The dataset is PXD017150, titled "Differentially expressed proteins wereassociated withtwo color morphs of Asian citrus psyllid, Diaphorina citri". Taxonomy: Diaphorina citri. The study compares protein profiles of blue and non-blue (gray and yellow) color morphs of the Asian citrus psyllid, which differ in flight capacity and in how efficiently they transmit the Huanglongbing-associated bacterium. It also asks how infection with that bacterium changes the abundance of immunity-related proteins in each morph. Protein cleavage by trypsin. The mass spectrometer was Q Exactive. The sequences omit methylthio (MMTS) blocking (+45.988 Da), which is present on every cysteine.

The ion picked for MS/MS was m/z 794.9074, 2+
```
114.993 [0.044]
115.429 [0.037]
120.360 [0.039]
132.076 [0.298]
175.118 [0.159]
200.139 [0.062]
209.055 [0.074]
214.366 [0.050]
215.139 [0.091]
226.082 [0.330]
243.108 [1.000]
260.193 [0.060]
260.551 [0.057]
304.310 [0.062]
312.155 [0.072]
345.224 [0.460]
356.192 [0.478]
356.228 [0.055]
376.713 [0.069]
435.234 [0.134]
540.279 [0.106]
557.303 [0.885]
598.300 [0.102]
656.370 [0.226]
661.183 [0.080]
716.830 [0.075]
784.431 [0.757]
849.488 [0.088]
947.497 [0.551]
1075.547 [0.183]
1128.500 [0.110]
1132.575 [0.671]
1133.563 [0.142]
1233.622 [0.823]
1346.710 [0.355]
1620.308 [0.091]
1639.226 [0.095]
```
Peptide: NQLTGQYGAVPDVAR
Probability correct: 99%
PTMs: none
Share of listed intensity explained: 80%
Cleavages seen: 10 of 14
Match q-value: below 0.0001
Protein match: Aconitate hydratase, mitochondrial (LOC103510188, A0A3Q0IZI1)
Protein positions: 640-654
Organism: Diaphorina citri
Stretches of unproven order: N1-Q2, G8-A9, P11-D12, V13-A14
Fragment matches:
175.118 → y1
345.224 → y3
557.303 → y5
656.370 → y6
784.431 → y8
947.497 → y9
1075.547 → y10
1132.575 → y11
1233.622 → y12
1346.710 → y13
243.108 → b2
356.192 → b3
540.279 → y5-NH3
226.082 → b2-NH3
215.139 → internal-LT
312.155 → internal-VPD